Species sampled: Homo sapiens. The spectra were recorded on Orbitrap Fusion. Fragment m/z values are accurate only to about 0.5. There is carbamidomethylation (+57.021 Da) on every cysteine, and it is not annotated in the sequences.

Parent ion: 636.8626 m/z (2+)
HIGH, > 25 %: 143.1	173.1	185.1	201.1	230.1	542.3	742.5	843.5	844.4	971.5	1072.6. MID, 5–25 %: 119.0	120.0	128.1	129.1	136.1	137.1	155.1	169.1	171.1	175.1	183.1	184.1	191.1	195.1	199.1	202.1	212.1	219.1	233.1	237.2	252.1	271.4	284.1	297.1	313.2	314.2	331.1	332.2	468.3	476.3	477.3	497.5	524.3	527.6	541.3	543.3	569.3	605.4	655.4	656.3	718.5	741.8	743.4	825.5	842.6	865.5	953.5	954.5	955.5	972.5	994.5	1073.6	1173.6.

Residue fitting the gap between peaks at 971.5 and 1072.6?
Subtraction gives 101.1, which matches the residue mass of threonine (T) (101.0).

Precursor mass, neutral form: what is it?
Neutral mass = 2 × (m/z − 1.00728) = 1271.711 Da.

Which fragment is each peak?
{"y1+": 185.1, "y2+": 332.2, "y4+": 542.3, "y5+": 655.4, "y6+": 742.5, "y7+": 843.5, "y8+": 971.5, "y9+": 1072.6, "y10+": 1173.6, "b2+": 201.1, "y2-H2O+": 314.2, "y4-H2O+": 524.3, "y7-H2O+": 825.5, "b2-H2O+": 183.1, "b3-H2O+": 284.1, "a2+": 173.1, "immonium F": 120.0, "y4+ 13C": 543.3, "y5+ 13C": 656.3, "y6+ 13C": 743.4, "y7+ 13C": 844.4, "y8+ 13C": 972.5, "y9+ 13C": 1073.6}

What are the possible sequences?
VTTQTSLPLFR(+10)
How sure: firm

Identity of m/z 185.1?
The annotation at m/z 185.1 is y1+, which stands for the last residue (R), charge 1+.

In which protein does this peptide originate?
Sorting nexin-1 (SNX1, Q13596), residues 167 to 177.